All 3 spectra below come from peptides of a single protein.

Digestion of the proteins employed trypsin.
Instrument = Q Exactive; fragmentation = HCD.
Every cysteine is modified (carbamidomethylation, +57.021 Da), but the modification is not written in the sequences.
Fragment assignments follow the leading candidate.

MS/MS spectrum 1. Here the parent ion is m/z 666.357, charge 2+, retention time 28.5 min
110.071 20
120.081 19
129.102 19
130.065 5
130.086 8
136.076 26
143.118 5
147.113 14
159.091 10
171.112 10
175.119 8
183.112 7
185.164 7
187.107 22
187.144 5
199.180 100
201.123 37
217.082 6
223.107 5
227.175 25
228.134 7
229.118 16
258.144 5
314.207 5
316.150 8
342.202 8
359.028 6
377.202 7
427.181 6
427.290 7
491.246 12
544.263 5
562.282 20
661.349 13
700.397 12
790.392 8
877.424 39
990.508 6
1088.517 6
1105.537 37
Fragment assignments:
| m/z | ion |
|---|---|
| 147.113 | y(1) |
| 377.202 | y(3) |
| 491.246 | y(4) |
| 562.282 | y(5) |
| 661.349 | y(6) |
| 790.392 | y(7) |
| 877.424 | y(8) |
| 990.508 | y(9) |
| 1105.537 | y(10) |
| 227.175 | b(2) |
| 342.202 | b(3) |
| 129.102 | y(1)-18 |
| 130.086 | y(1)-17 |
| 258.144 | y(2)-18 |
| 1088.517 | y(10)-17 |
| 199.180 | a(2) |
| 314.207 | a(3) |
| 143.118 | internal VA-28 |
| 171.112 | internal VA |
| 183.112 | internal LS-18 |
| 201.123 | internal LS |
| 217.082 | internal SE |
| 229.118 | internal LN(deam) |
| 316.150 | internal N(deam)LS |
Putative peptide: LLN(deam)LSEVANTEK 99%

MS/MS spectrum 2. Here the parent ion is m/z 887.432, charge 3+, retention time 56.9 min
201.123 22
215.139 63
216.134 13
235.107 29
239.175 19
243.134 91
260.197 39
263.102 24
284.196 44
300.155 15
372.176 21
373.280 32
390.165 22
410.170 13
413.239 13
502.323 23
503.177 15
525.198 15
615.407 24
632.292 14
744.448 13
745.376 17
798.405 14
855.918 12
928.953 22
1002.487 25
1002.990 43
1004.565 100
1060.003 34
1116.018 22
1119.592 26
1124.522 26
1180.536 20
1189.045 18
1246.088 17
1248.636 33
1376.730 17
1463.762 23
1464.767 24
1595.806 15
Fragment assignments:
| m/z | ion |
|---|---|
| 260.197 | y(2) |
| 373.280 | y(3) |
| 502.323 | y(4) |
| 615.407 | y(5) |
| 744.448 | y(6) |
| 1004.565 | y(8) |
| 1119.592 | y(9) |
| 1248.636 | y(10) |
| 1376.730 | y(11) |
| 1463.762 | y(12) |
| 928.953 | y(15)^2 |
| 1002.487 | y(16)^2 |
| 1060.003 | y(17)^2 |
| 1124.522 | y(18)^2 |
| 1189.045 | y(19)^2 |
| 284.196 | b(3) |
| 413.239 | b(4) |
| 1116.018 | y(18)-17^2 |
| 1180.536 | y(19)-17^2 |
| 215.139 | internal LE-28 |
| 216.134 | internal SK |
| 235.107 | internal N(deam)F-28 |
| 243.134 | internal LE |
| 263.102 | internal N(deam)F |
| 372.176 | internal LEE |
| 390.165 | internal PYE |
| 410.170 | internal N(deam)FF |
| 525.198 | internal N(deam)FFD |
| 632.292 | internal PYELE |
| 745.376 | internal PYELEL |
| 1002.990 | y(16)^2 isotope |
| 1464.767 | y(12) isotope |
Putative peptide: GILEEN(deam)FFDMSKEDPYELELLK 98%

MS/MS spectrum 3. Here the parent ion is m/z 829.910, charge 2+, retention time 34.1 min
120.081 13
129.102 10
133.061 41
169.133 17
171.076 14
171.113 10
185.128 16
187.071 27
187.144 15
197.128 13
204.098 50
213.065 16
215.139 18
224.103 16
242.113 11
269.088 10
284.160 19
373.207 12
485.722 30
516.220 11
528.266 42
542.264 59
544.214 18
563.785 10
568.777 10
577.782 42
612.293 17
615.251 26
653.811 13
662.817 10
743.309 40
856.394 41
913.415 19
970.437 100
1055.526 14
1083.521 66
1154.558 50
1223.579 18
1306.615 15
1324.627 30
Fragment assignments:
| m/z | ion |
|---|---|
| 133.061 | y(1) |
| 204.098 | y(2) |
| 544.214 | b(5) |
| 615.251 | b(6) |
| 743.309 | b(7) |
| 856.394 | b(8) |
| 913.415 | b(9) |
| 970.437 | b(10) |
| 485.722 | b(10)^2 |
| 1083.521 | b(11) |
| 542.264 | b(11)^2 |
| 1154.558 | b(12) |
| 577.782 | b(12)^2 |
| 187.071 | y(2)-17 |
| 568.777 | b(12)-18^2 |
| 1223.579 | b(13)-18 |
| 612.293 | b(13)-18^2 |
| 1324.627 | b(14)-18 |
| 662.817 | b(14)-18^2 |
| 516.220 | a(5) |
| 1055.526 | a(11) |
| 171.113 | internal LG |
| 185.128 | internal LA |
| 187.144 | internal TL-28 |
| 197.128 | internal TL-18 |
| 215.139 | internal TL |
| 373.207 | internal LAST |
| 120.081 | imm. F |
Putative peptide: DSFGHAQLGGLASTLAN 99%

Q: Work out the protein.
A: Pyrophosphate--fructose 6-phosphate 1-phosphotransferase (pfp, A3DCA6, Acetivibrio thermocellus).

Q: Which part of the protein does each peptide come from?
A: GILEENFFDMSKEDPYELELLK (49-70), DSFGHAQLGGLASTLAN (267-283), LLNLSEVANTEK (353-364).

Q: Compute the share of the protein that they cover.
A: They account for 51 of the protein's 415 residues (12%).